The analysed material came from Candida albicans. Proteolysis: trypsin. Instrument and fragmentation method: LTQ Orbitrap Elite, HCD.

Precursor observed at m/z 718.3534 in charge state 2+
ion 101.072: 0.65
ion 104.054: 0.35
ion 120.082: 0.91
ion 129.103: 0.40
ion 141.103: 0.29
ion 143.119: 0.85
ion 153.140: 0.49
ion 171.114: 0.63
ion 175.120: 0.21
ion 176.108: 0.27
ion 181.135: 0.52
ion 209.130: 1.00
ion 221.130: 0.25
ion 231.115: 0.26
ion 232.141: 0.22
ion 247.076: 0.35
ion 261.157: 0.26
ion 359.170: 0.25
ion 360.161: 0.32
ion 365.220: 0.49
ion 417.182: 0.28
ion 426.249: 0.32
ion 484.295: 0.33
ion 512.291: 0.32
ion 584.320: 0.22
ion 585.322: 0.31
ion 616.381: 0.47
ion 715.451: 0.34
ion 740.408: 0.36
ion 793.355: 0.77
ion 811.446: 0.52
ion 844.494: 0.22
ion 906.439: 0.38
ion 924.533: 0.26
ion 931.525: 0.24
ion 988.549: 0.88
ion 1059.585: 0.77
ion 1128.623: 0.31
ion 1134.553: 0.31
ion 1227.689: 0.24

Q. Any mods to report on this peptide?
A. No, nothing to report.

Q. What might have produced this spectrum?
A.
#1 AVMDLLGSEMQNK: confident

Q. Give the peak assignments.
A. 101.072: Imm-Q | 104.054: Imm-M | 129.103: y1-H2O | 143.119: a2 | 171.114: b2 | 261.157: y2 | 360.161: y6-NH3 2+ | 417.182: b4 | 793.355: y7 | 906.439: y8 | 1134.553: y10

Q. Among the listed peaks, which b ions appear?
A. b2 and b4.